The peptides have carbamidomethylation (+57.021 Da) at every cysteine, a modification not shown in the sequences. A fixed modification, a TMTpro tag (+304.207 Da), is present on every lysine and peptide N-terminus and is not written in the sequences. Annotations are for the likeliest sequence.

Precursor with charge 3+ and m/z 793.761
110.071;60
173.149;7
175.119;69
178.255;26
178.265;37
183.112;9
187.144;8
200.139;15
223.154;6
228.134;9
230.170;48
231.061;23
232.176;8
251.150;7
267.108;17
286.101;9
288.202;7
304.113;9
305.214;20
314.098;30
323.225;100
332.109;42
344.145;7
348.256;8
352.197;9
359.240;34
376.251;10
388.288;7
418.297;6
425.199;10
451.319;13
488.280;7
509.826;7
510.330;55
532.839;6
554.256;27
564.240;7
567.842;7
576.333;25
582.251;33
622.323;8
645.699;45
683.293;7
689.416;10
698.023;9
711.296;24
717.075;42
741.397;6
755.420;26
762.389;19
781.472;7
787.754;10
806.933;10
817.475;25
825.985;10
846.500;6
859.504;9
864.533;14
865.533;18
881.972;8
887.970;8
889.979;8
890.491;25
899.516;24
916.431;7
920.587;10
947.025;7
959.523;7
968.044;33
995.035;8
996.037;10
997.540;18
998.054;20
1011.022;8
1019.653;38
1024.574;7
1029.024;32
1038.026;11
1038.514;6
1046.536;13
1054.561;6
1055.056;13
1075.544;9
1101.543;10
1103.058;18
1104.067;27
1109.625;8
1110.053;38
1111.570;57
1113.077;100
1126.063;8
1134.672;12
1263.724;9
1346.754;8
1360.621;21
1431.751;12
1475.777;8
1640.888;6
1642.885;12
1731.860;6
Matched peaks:
* 175.12 = y1 +R
* 288.20 = y2 +I
* 359.24 = y3 +A
* 488.28 = y4 +E
* 920.59 = y5 +K
* 1019.65 = y6 +V
* 510.33 = y6^2+
* 1134.67 = y7 +D
* 567.84 = y7^2+
* 1263.72 = y8 +E
* 1360.62 = b9
* 1011.02 = b12^2+ +VKE
* 1046.54 = b13^2+ +A
* 1346.75 = y9-H2O
* 806.93 = y11-H2O^2+
* 1038.03 = b13-NH3^2+
* 787.75 = p-H2O^3+
* 344.15 = internal EDV
* 352.20 = internal TLH
* 110.07 = Imm-H
* 305.21 = whole tag
Suggested sequence: DDTLHETEDVKEAIR
Confidence: 0.99
Mods: only the fixed ones | Elemental formula: C89[13C]14H169N23[15N]4O36 | Calculated monoisotopic mass: 2378.2575 Da | Bond coverage: 8 of 14 | Protein: Cytochrome b-c1 complex subunit 7 (Uqcrb, Q9D855) | Location: 35-49 | Species: Mus musculus | Measured neutral mass: 2378.261 Da

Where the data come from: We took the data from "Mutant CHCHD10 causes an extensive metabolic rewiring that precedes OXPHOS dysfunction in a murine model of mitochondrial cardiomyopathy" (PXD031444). Origin (species): Mus musculus. Sample conditions: material: heart. The protease here was trypsin. Run on Orbitrap Fusion Lumos, fragmented with HCD.